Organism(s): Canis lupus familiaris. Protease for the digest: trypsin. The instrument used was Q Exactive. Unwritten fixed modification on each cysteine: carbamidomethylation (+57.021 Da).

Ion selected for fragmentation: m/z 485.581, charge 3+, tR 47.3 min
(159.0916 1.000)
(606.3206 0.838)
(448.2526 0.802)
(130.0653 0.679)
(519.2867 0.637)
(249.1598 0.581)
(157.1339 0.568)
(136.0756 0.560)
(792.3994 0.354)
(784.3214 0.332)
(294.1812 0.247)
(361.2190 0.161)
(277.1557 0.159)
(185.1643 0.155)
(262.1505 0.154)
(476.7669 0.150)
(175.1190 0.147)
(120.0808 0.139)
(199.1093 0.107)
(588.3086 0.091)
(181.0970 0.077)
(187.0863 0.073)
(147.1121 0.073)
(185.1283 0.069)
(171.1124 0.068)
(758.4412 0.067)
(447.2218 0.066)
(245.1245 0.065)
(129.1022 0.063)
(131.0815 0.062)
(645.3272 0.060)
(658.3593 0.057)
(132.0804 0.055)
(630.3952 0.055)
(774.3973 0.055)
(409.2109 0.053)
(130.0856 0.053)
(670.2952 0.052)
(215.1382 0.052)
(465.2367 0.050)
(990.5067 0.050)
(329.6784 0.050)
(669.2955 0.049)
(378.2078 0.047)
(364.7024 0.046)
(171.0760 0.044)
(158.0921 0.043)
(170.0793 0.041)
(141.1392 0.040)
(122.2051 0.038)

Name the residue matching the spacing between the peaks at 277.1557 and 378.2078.
The residue mass of threonine (T) is 101.0477, which matches the gap of 101.0521.

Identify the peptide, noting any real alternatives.
LYTSPTWSASVSR [99%]

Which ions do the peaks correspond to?
imm W = 159.0916, y_6 = 606.3206, y_4 = 448.2526, y_5 = 519.2867, a_2 = 249.1598, imm Y = 136.0756, y_7 = 792.3994, y_3 = 361.2190, b_2 = 277.1557, y_2 = 262.1505, y_1 = 175.1190, int(PT) = 199.1093, y_6-H2O = 588.3086, int(PT-H2O) = 181.0970, int(PT-CO) = 171.1124, y_8^2 = 447.2218, y_2-NH3 = 245.1245, b_6-H2O = 645.3272, y_7-H2O = 774.3973, b_4 = 465.2367, y_9 = 990.5067, b_3 = 378.2078, y_1-NH3 = 158.0921

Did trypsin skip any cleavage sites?
Missed cleavages: none.